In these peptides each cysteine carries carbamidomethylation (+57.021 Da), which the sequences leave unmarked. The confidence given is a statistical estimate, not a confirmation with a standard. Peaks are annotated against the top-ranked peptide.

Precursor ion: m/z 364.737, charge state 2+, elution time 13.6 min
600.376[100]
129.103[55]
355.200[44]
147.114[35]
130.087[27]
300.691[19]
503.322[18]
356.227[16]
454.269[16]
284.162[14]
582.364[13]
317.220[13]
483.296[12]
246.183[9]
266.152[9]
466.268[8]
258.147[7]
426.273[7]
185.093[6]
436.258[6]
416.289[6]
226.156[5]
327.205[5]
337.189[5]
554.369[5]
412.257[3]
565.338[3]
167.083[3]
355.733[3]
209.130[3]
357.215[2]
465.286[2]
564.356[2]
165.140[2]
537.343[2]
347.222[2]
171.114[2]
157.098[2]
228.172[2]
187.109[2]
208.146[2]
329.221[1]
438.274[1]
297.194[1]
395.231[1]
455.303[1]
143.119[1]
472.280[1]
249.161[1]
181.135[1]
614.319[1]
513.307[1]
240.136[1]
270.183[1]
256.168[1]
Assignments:
- 129.10: y1-H2O
- 130.09: y1-NH3
- 143.12: internal VA-CO
- 147.11: y1
- 157.10: internal PS-CO
- 167.08: internal PS-H2O
- 171.11: internal VA
- 185.09: internal PS
- 187.11: internal SV
- 208.15: b2-H2O
- 209.13: b2-NH3
- 226.16: b2
- 228.17: y2-H2O
- 240.14: internal SVA-H2O
- 246.18: y2
- 258.15: internal SVA
- 266.15: internal PSV-H2O
- 270.18: internal VAV
- 284.16: internal PSV
- 300.69: y6^2
- 317.22: y3
- 355.20: internal PSVA
- 355.73: precursor-H2O^2
- 356.23: precursor-NH3^2
- 357.22: internal SVAV
- 395.23: b4-NH3
- 412.26: b4
- 416.29: y4
- 454.27: internal PSVAV
- 455.30: a5
- 465.29: b5-H2O
- 466.27: b5-NH3
- 483.30: b5
- 503.32: y5
- 554.37: a6
- 564.36: b6-H2O
- 565.34: b6-NH3
- 582.36: b6
- 600.38: y6
Shortlist:
- KPSVAVK [99%]
Molecular formula: C33H61N9O9
Intensity explained: 92%
Backbone bonds with an ion: 6 of 6
Organism: Trichoplusia ni
Measured neutral mass: 727.459 Da

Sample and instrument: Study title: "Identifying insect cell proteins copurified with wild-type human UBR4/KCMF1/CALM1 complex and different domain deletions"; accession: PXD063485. The sample under study is from Trichoplusia ni. Conditions of this sample: strain: High Five cells; material: purified recombinant human UBR4/KCMF1/CALM1 complex with copurified insect proteins; extract: HisTrap affinity and size-exclusion purification. The protease used was trypsin. Note that the data were acquired on Orbitrap Exploris 480 with HCD fragmentation.